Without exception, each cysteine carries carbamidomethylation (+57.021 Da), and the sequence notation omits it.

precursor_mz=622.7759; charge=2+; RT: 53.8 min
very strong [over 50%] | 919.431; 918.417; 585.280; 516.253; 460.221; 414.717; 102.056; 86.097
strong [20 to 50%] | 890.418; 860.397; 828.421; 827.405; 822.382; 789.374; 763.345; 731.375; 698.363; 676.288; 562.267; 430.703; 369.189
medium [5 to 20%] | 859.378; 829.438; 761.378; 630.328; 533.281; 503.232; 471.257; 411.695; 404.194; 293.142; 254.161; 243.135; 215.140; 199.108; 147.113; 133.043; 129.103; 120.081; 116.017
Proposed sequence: ELDDTYFADR
Assignment confidence: tentative
Measured neutral mass: 1243.537 Da
Fragment annotation:
| m/z | ion |
|---|---|
| 86.097 | Imm-L/I |
| 102.056 | a1 |
| 120.081 | Imm-F |
| 215.140 | a2 |
| 243.135 | b2 |

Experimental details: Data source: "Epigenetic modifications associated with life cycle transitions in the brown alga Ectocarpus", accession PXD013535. Species: Ectocarpus siliculosus. Recorded for this sample: strain: Ec32; material: histones from isolated nuclei; extract: acid-extracted histones, SDS-PAGE gel band, protease digest. Peptides were generated by digestion with trypsin. Measured on Q Exactive HF-X (HCD).